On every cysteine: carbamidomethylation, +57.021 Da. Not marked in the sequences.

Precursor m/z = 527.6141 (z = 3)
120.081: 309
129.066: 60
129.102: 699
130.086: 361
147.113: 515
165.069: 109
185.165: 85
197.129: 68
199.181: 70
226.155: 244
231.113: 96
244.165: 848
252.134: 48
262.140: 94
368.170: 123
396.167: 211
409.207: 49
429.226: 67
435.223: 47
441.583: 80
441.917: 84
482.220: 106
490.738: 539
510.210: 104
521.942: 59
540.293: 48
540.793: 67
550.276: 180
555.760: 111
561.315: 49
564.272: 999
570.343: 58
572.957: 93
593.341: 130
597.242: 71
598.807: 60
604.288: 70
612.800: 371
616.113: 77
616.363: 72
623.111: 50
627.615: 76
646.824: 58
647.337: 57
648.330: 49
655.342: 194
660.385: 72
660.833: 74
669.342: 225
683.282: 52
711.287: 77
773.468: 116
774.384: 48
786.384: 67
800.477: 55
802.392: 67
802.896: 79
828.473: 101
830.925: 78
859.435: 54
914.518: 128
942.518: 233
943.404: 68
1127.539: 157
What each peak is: 120.081: immonium F | 129.102: y1-H2O | 130.086: y1-NH3 | 147.113: y1 | 226.155: y2-H2O | 231.113: a2 | 244.165: y2 | 368.170: a3 | 396.167: b3 | 441.583: y11(3+) | 441.917: y11(3+) iso1 | 490.738: b8(2+) | 510.210: b4 | 521.942: p-NH3(3+) | 555.760: b9-NH3(2+) | 564.272: b9(2+) | 593.341: y10(2+) | 597.242: b5 | 604.288: b10-NH3(2+) | 612.800: b10(2+) | 660.833: b11-NH3(2+) | 669.342: b11(2+) | 711.287: b6 | 1127.539: b9
Interpretation: [Gln->pyro-Glu]-QFHNSNIRFPLPK
Chance of being right: 99%
Runners-up: none in contention
Molecular formula: C74H109N21O18
Monoisotopic mass: 1579.8259 Da
Mass error: -3.5 ppm
Bonds covered: 10 of 12
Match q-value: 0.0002
Species: Trichoplusia ni
Measured neutral mass: 1579.820 Da
Order not shown by the fragments: Q1-F2, I7-R8

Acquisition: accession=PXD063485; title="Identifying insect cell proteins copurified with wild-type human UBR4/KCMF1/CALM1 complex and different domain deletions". The sample originates from Trichoplusia ni. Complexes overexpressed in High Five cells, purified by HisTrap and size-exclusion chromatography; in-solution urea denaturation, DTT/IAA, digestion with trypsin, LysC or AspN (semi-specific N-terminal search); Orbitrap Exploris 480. Conditions of this sample: strain: High Five cells; material: purified recombinant human UBR4/KCMF1/CALM1 complex with copurified insect proteins; extract: HisTrap affinity and size-exclusion purification. Protease for the digest: trypsin. Run on Orbitrap Exploris 480, fragmented with HCD.